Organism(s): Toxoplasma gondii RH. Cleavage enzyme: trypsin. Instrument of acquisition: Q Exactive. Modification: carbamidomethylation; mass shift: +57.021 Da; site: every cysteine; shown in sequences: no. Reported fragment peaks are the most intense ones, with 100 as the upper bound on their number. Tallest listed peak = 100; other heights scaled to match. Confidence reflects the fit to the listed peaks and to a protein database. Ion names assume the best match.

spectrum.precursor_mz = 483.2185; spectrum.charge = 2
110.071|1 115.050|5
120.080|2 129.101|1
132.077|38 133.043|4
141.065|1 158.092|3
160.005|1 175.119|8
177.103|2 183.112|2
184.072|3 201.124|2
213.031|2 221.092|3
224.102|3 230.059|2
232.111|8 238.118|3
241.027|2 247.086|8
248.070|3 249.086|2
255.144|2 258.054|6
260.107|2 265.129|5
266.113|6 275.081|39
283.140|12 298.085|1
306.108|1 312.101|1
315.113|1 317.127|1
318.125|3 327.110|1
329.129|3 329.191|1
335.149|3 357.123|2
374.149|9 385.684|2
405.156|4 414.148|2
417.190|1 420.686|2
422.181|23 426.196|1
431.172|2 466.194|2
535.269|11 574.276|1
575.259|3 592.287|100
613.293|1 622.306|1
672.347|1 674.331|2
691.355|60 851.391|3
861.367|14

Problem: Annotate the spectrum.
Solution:
133.043 imm C(cam)
158.092 y1-NH3
175.119 y1
183.112 int(IS-H2O)
201.124 int(IS)
230.059 int(SC-H2O)
232.111 int(CV-CO)
247.086 a2
248.070 int(SC)
258.054 b2-NH3
260.107 int(CV)
275.081 b2
317.127 int(CVG)
318.125 y2-NH3
335.149 y2
357.123 b3-NH3
374.149 b3
405.156 y3-NH3
414.148 b4-NH3
417.190 y7-H2O²⁺
422.181 y3
426.196 y7²⁺
431.172 b4
535.269 y4
574.276 y5-H2O
575.259 y5-NH3
592.287 y5
674.331 y6-NH3
691.355 y6
851.391 y7

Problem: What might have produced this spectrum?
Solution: NCVGISCR, probability 99%

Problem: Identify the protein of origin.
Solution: Endoplasmic reticulum retention receptor (BN1205_078160, A0A0F7V030), residues 30 to 37.